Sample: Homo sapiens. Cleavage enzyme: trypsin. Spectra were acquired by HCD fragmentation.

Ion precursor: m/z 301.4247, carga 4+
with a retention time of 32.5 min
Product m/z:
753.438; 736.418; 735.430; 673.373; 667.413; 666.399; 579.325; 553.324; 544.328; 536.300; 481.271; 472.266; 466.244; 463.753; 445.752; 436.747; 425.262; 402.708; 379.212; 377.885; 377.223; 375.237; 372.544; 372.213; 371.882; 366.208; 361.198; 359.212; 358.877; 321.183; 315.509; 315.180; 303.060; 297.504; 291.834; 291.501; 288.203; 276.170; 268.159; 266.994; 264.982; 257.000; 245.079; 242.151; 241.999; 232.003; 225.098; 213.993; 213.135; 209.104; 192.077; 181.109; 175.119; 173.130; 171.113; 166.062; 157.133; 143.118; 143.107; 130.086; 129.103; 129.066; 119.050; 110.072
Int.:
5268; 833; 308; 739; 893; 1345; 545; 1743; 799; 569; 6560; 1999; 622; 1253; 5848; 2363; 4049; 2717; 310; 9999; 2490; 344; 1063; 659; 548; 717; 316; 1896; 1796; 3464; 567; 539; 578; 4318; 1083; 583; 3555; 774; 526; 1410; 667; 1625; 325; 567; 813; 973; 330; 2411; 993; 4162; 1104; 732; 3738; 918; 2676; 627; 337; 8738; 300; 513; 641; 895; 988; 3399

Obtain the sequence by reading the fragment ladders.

The precursor's neutral mass is 1201.670 Da, given m/z 301.4247 and charge 4+.

y series, C-terminal end first, starting from the mass of water plus a proton (19.018):
y1 175.119: +156.101 = R
y2 288.203: +113.084 = L/I
y3 425.262: +137.059 = H
y4 553.324: +128.062 = Q
y5 666.399: +113.075 = L/I
y6 753.438: +87.039 = S
Interval from the last y ion to the full peptide (MH+): 449.24 = an open gap

b ions, from the N-terminus, starting at a proton (1.007):
b? 129.066: +128.059 = perhaps Q, or A + G (order unknown)
b? 242.151: +113.085 = L/I

From b 242.151, y 753.438 and the neutral mass: 208.10 = perhaps A + H (order unknown)

These singly charged ions give only part of the sequence: {128.059}L{208.10}SLQHLR. I and L are not distinguished.

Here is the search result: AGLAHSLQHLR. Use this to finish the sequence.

- AG: calculated 128.059, observed 128.059
- AH: calculated 208.096, observed 208.10
The peptide's calculated mass is 1201.668 Da.

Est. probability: 0.99
Explained peaks: H immonium at 110.072, b2 at 129.066, GL-CO internal at 143.118, GL internal at 171.113, y1 at 175.119, AH-CO internal at 181.109, AH internal at 209.104, y3^2+ at 213.135, HS internal at 225.098, b3 at 242.151, y2 at 288.203, y7^3+ at 297.504, y8^3+ at 321.183, y9^3+ at 358.877, y9^3+ isotope at 359.212, y6^2+ at 377.223, y10^3+ at 377.885, LQH internal at 379.212, y3 at 425.262, y7-H2O^2+ at 436.747, y7^2+ at 445.752, HSLQ internal at 466.244, y8-H2O^2+ at 472.266, y8^2+ at 481.271, y4-NH3 at 536.300, y4 at 553.324, y5 at 666.399, y6-H2O at 735.430, y6-NH3 at 736.418, y6 at 753.438